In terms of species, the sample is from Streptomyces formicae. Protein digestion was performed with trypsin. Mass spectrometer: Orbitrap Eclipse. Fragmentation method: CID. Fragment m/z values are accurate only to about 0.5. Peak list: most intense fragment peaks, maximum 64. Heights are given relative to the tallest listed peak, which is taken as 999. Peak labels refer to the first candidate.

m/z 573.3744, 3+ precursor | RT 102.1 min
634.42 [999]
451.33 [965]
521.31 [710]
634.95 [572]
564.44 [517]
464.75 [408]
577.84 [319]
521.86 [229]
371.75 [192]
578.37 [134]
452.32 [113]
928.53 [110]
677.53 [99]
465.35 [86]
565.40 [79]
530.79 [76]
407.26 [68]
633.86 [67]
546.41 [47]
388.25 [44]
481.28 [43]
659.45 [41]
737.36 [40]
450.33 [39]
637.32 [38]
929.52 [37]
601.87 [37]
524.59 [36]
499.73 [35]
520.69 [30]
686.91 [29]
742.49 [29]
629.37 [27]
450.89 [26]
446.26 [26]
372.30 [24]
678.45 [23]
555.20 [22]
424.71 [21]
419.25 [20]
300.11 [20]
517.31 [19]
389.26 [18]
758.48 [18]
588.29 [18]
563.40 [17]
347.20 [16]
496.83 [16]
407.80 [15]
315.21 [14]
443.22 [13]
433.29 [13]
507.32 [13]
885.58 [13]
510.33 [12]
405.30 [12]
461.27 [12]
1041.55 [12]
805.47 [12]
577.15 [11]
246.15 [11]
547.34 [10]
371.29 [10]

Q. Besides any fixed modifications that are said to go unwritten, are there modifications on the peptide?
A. Yes, record a TMTpro tag on the N-terminus and a TMTpro tag on K10.

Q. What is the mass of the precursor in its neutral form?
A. Mass (neutral) 1717.101 Da, computed as (m/z − 1.00728) × 3.

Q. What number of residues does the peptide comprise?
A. Length: 10 residues.

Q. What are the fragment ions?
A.
m/z 451.33: y1 +K[TMTpro]
m/z 564.44: y2 +L
m/z 677.53: y3 +L
m/z 601.87: y8++
m/z 419.25: b1 +[TMTpro]-N
m/z 629.37: b3 +PL
m/z 742.49: b4 +I
m/z 371.75: b4++
m/z 407.26: b5++ +A
m/z 928.53: b6 +D
m/z 464.75: b6++
m/z 521.31: b7++ +L
m/z 577.84: b8++ +L
m/z 634.42: b9++ +L
m/z 546.41: y2-H2O
m/z 659.45: y3-H2O
m/z 452.32: y1 M+1
m/z 547.34: y2-H2O M+1
m/z 565.40: y2 M+1
m/z 678.45: y3 M+1
m/z 929.52: b6 M+1

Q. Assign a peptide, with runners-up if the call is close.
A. [TMTpro]-NPLIADLLLK[TMTpro]
Probability: 0.99